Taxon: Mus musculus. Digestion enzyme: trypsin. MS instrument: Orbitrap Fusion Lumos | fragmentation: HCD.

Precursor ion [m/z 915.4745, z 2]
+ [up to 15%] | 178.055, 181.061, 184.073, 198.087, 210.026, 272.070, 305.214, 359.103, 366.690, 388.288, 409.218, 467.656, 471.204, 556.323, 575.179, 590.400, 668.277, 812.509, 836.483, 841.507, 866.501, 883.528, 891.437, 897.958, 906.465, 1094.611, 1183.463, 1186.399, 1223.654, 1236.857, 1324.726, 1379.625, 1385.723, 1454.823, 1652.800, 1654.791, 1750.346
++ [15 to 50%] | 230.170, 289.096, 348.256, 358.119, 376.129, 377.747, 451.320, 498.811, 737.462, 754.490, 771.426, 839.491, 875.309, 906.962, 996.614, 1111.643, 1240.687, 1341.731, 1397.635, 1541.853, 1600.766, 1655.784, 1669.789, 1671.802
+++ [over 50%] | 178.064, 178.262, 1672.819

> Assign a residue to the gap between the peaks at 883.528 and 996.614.
The spacing of 113.086 matches leucine or isoleucine (L/I), whose residue mass is 113.084.

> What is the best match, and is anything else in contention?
{"C(cam)QSLTEDLEFRK(tmtpro)": "99%"}

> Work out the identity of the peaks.
b2-NH3: 272.070
b2: 289.096
tag ion: 305.214
b3-H2O: 358.119
b3-NH3: 359.103
b3: 376.129
y1: 451.320
b4-H2O: 471.204
y6²⁺: 556.323
y2-NH3: 590.400
y3-NH3: 737.462
y3: 754.490
y10²⁺: 771.426
y4-NH3: 866.501
y4: 883.528
prec-H2O²⁺: 906.465
prec-NH3²⁺: 906.962
y5: 996.614
y6-NH3: 1094.611
y6: 1111.643
y7-NH3: 1223.654
y7: 1240.687
y8: 1341.731
b11: 1379.625
y9: 1454.823
y10: 1541.853

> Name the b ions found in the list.
b2, b3 and b11.